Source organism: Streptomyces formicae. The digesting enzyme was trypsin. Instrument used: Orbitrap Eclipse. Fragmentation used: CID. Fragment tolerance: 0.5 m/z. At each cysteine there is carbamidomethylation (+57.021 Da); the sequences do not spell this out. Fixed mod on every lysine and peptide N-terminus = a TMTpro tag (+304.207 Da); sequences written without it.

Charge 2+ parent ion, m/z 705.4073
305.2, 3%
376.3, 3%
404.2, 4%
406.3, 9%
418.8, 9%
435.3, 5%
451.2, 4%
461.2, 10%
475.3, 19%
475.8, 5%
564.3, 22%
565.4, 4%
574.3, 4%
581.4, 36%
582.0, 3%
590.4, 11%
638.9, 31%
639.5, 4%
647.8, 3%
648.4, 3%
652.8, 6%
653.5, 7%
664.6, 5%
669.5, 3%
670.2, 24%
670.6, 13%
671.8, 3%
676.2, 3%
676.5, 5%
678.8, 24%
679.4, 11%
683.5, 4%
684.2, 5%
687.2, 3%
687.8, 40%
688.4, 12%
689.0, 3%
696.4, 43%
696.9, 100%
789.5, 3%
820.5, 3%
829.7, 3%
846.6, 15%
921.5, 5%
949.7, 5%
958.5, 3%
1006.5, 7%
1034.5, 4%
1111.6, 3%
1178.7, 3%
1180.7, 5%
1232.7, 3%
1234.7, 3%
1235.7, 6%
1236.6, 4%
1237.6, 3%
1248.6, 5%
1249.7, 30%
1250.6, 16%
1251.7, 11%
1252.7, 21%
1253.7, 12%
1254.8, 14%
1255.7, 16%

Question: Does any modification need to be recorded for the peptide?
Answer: No reportable modification.

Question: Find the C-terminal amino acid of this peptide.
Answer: Arginine, R.

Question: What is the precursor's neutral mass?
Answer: By the relation M = (m/z − 1.00728) × 2, M is 1408.800 Da.

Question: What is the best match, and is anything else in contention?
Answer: ALTPAYVTNR
Conf.: 0.85
Alternatives: something unlisted (prob. 0.15)

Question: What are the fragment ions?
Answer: [(696.4, "p-H2O^2"), (590.4, "b3"), (461.2, "a2 or y8^2"), (1235.7, "b9"), (1236.6, "b9 iso1"), (1034.5, "y9"), (376.3, "b1"), (687.2, "b4"), (820.5, "y7"), (669.5, "b4-H2O")]

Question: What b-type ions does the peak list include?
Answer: b1, b3, b4 and b9.

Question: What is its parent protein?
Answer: Large ribosomal subunit protein uL16 (rplP, A0A291QDE3), residues 36 to 45.